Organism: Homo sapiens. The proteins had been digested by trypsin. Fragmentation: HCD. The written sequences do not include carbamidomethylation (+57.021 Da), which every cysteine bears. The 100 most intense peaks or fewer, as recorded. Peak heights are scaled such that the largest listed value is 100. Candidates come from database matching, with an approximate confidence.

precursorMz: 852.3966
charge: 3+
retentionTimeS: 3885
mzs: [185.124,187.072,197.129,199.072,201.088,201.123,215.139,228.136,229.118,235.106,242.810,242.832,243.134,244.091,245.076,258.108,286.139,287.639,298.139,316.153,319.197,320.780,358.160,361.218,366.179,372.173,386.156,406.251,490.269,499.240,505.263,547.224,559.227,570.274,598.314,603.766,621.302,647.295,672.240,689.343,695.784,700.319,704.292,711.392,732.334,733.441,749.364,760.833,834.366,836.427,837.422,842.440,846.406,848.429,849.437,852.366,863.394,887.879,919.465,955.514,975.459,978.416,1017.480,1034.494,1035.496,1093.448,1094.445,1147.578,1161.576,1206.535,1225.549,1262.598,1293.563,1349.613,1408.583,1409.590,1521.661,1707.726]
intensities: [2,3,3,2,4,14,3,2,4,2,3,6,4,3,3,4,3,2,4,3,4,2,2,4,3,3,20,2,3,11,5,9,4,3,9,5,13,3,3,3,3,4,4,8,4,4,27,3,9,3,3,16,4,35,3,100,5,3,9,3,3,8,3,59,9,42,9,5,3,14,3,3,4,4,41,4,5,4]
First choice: DALRDEYDDLSDLN[+0.9840]AVQMESVR
Estimated probability: 90%
Modified residues: deamidation on N14 | Elemental formula: C105H167N29O43S | Explained intensity: 58% | Cleavages seen: 15 of 21 | From protein: Membrane-associated progesterone receptor component 2 (PGRMC2, O15173) | Species: Homo sapiens | Observed mass: 2554.168 Da | Order not shown by the fragments: D1-A2, L3-E6, S20-R22
Matched peaks:
- b2, 187.072
- int LS, 201.123
- int VQ, 228.136
- int DL, 229.118
- int DE, 245.076
- int N[+0.9840]AV, 286.139
- int DLS-H2O, 298.139
- int DLS, 316.153
- y3, 361.218
- y6-H2O(2+), 366.179
- y4, 490.269
- b9(2+), 547.224
- b10(2+), 603.766
- y5, 621.302
- b11(2+), 647.295
- b12-H2O(2+), 695.784
- b6, 700.319
- y6-NH3, 732.334
- y6, 749.364
- y7, 848.429
- y7+i, 849.437
- b7, 863.394
- y8, 919.465
- b8, 978.416
- y9-NH3, 1017.480
- y9, 1034.494
- y9+i, 1035.496
- b9, 1093.448
- b9+i, 1094.445
- y10, 1147.578
- b10, 1206.535
- y11, 1262.598
- b11, 1293.563
- y12, 1349.613
- b12, 1408.583
- b12+i, 1409.590
- b13, 1521.661
- b15, 1707.726